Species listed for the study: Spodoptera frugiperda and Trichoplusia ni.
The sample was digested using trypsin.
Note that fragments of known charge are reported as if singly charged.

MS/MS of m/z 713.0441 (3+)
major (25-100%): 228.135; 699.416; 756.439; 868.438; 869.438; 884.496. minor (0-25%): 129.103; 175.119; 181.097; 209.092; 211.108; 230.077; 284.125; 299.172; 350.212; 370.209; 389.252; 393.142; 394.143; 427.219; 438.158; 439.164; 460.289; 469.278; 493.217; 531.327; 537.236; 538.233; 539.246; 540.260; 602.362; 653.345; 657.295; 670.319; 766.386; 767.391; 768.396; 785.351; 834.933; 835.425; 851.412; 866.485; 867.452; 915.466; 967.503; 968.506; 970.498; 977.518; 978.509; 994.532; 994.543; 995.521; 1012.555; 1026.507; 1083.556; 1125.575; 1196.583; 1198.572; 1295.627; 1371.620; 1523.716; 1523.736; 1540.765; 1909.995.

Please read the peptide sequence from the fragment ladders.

Given a precursor m/z of 713.0441 and a charge of 3+, the neutral mass equals 2136.110 Da.

y series, reading in from the C-terminus, initial value water plus a proton (19.018):
y1 175.119: +156.101 = R
y3 389.252: +214.133 = maybe L/I + T; order not shown
y4 460.289: +71.037 = A
y5 531.327: +71.038 = A
y6 602.362: +71.035 = A
y7 699.416: +97.054 = P
y8 756.439: +57.023 = G
y9 884.496: +128.057 = Q
y10 1012.555: +128.059 = Q
y? 1540.765: +528.210 = a gap that this step does not resolve
y? 1909.995: +369.230 = a gap that this step does not resolve
Interval from the last y ion to the full peptide (MH+): 227.12 = maybe A + R, or L/I + N, or Q + V; order not shown

Stepping through the b ions from the N-terminus, beginning from a proton (1.007):
b2 228.135: +227.128 = maybe A + R, or L/I + N, or Q + V; order not shown
b3 299.172: +71.037 = A
b4 370.209: +71.037 = A
b5 469.278: +99.069 = V
b? 994.532: +525.254 = a gap that this step does not resolve
b? 1125.575: +131.043 = M

Across the two ladders, b 469.278 to the complement of y 1540.765: 128.08 = K
Across the two ladders, b 994.532 to the complement of y 1540.765: 397.17 = a gap that this step does not resolve

These steps get as far as (227.128 Da)AAVK(397.17 Da)MQQGPAAA(214.133 Da)R, leaving the gaps open.

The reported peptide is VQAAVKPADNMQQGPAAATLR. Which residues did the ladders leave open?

- VQ: calculated 227.127, observed 227.128
- PADN: calculated 397.160, observed 397.17
- TL: calculated 214.132, observed 214.133
Peptide mass: 2136.111 Da (calculated).

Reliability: secure, 99%
Fragment annotation: 175.119 is y1, 211.108 is b2-17, 228.135 is b2, 230.077 is int(DN), 284.125 is int(PAD), 299.172 is b3, 350.212 is y7^2+, 370.209 is b4, 389.252 is y3, 460.289 is y4, 469.278 is b5, 531.327 is y5, 602.362 is y6, 699.416 is y7, 756.439 is y8, 834.933 is y16^2+, 866.485 is y9-18, 884.496 is y9, 994.532 is b10, 994.543 is y10-18, 995.521 is y10-17, 1012.555 is y10, 1125.575 is b11, 1523.736 is y15-17, 1540.765 is y15, 1909.995 is y19